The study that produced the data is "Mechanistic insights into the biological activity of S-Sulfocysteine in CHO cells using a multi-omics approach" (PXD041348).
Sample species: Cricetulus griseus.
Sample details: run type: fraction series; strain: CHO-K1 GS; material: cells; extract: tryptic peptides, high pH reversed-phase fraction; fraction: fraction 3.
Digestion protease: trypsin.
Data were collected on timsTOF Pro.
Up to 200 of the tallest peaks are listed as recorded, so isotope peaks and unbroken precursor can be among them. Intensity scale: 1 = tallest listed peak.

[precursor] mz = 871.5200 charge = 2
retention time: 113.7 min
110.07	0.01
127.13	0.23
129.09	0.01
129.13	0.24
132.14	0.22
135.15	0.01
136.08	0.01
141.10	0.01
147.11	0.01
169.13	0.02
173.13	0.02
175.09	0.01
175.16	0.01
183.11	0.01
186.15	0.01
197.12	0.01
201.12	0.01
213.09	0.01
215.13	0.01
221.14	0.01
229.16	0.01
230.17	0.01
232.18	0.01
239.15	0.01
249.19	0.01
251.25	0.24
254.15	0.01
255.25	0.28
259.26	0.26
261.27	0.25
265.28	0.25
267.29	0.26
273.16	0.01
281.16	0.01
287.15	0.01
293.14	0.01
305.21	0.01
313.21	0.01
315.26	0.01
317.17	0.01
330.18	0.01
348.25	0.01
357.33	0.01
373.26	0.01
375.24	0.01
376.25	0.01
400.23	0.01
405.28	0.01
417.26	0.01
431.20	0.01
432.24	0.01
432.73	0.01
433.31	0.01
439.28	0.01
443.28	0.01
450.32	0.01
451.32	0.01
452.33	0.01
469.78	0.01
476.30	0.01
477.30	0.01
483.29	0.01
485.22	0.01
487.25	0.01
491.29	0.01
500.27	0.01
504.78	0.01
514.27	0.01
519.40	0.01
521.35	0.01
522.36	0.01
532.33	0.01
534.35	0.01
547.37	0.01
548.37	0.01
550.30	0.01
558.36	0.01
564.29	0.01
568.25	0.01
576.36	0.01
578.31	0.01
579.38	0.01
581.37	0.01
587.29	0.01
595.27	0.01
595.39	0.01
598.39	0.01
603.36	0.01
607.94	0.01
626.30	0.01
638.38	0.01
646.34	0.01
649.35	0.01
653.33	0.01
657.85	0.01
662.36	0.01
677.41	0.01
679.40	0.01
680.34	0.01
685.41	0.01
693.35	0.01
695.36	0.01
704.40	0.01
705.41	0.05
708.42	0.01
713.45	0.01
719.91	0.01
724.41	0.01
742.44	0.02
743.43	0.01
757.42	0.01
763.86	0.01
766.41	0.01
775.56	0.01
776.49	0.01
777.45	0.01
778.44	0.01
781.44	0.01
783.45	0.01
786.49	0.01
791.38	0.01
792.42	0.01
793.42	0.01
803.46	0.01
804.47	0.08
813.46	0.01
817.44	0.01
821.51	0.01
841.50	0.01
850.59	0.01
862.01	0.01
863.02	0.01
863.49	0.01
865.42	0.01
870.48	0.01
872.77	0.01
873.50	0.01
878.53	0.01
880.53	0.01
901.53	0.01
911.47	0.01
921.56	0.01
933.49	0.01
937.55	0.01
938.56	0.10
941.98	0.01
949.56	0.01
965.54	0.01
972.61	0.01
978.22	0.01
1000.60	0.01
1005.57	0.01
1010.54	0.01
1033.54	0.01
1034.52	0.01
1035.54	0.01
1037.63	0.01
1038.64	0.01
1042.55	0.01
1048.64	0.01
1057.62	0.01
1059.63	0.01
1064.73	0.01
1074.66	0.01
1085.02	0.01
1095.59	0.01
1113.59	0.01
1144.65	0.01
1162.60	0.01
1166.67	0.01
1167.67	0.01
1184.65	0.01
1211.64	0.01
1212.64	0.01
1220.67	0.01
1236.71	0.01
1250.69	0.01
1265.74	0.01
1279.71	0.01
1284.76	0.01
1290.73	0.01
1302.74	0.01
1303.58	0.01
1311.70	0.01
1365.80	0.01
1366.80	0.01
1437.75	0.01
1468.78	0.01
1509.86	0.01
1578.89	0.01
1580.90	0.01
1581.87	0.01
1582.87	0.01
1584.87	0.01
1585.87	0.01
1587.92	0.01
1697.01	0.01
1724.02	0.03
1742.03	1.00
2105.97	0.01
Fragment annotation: y1 at 451.32; y2 at 598.39; y3 at 685.41; y4 at 742.44; y5 at 841.50; y6 at 938.56; y6^2 at 469.78; y7 at 1037.63; y8 at 1166.67; y9 at 1265.74; b1 at 376.25; b2 at 477.30; b3 at 576.36; b4 at 705.41; b5 at 804.47; b6 at 901.53; b7 at 1000.60; b8 at 1057.62; b9 at 1144.65; y1-H2O at 433.31; b3-H2O at 558.36; a1 at 348.25; a3 at 548.37; a4 at 677.41; a5 at 776.49; parent at 1742.03; reporter ion at 127.13; reporter ion at 129.13; reporter ion at 132.14; reporter ion at 135.15; y1 iso1 at 452.33; y8 iso1 at 1167.67
Proposed peptide: (+304.21)-ATVEVPVGSFK(+304.21)
Chance of being right: 90%
Molecular formula: C68[13C]14H134N14[15N]4O22 | Matched intensity: 51% | Cleavages seen: 10 of 10
Likely also present: (+304.21)-WSDVAGLEGAK(+304.21) [z=2] - y2 at 522.36; y3 at 579.38; b3 at 693.35; y4 at 708.42; b4 at 792.42; y6 at 878.53; y7 at 949.56; b8 at 1162.60; y10 at 1250.69